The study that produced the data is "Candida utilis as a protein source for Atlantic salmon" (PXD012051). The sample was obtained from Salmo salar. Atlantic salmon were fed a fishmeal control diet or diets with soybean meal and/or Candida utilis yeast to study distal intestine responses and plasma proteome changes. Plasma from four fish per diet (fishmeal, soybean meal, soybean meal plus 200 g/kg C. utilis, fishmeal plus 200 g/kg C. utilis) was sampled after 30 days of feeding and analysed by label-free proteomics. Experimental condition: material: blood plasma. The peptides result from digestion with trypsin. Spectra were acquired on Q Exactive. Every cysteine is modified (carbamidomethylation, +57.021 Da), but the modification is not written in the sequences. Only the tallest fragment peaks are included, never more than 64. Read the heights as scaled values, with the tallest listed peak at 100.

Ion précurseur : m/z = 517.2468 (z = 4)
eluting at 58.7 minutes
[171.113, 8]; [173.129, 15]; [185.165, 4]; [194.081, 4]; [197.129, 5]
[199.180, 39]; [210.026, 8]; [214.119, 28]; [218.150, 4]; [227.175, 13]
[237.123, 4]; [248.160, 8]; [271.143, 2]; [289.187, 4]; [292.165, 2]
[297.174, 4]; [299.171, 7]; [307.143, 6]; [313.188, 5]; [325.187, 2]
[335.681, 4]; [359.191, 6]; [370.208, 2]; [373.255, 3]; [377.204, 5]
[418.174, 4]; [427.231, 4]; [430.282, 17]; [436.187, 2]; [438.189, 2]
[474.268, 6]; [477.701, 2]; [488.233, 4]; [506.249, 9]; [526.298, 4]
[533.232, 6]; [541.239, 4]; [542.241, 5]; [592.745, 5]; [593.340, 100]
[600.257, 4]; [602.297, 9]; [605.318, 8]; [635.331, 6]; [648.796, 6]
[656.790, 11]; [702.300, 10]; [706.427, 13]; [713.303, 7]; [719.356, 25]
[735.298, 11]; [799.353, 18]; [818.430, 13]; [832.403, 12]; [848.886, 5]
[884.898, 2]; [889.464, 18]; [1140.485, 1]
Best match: VQAAVGPMTESLGQGQGQAAK with a calcium ion in place of two protons (+37.947 Da) (unlocalised) [0.40]; or none of these [0.60]
Measured neutral mass: 2064.958 Da
Interpreted peaks:
y2 218.150
y3 289.187
b3 299.171
b4 370.208
y5 474.268
b6 526.298
y13^2 656.790
y14-H2O^2 713.303
y16^2 799.353
y17^2 848.886